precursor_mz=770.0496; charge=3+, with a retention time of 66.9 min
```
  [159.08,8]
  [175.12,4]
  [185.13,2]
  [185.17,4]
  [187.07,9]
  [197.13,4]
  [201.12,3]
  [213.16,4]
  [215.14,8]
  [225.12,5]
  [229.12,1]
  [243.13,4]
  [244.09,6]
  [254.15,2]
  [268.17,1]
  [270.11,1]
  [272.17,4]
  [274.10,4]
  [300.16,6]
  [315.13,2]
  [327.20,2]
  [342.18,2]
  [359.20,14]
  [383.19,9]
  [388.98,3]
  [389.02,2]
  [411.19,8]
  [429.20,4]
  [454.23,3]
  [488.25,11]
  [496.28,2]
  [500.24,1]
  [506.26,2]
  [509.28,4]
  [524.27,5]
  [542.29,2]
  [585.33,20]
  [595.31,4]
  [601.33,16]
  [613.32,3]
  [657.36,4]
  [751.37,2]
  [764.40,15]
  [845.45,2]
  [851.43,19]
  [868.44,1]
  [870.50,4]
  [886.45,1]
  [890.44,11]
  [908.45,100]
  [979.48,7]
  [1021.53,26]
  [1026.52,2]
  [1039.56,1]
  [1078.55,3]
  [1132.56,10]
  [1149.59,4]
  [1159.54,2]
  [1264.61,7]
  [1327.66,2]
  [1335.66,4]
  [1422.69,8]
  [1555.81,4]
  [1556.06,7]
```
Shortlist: {"ELGEIASSVSADQLGSYLESPR": "99%"}
Elemental formula: C98H158N26O38
Calculated mass: 2307.1230 Da
Cleavages seen: 18 of 21
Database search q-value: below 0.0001
Neutral mass: 2307.127 Da
Residues the ladder does not order: E1-L2, S7-V9
Interpreted peaks:
159.08,int. AS
175.12,y1
185.13,int. IA
187.07,int. GE
215.14,a2
225.12,b2-H2O
243.13,b2
244.09,int. DQ
272.17,y2
274.10,int. SAD
300.16,b3
315.13,int. ADQ
342.18,y3-NH3
359.20,y3
411.19,b4-H2O
429.20,b4
488.25,y4
524.27,b5-H2O
542.29,b5
585.33,a6
595.31,b6-H2O
601.33,y5
613.32,b6
764.40,y6
851.43,y7
868.44,b9-H2O
886.45,b9
890.44,y8-H2O
908.45,y8
1021.53,y9
1026.52,b11-H2O
1132.56,y10-NH3
1149.59,y10
1159.54,b12
1264.61,y11
1335.66,y12
1422.69,y13

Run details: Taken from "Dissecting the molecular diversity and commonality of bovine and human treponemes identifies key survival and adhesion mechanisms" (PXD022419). The sample: organism: Treponema phagedenis; material: cell pellet. Protease: trypsin. MS/MS acquired on Q Exactive.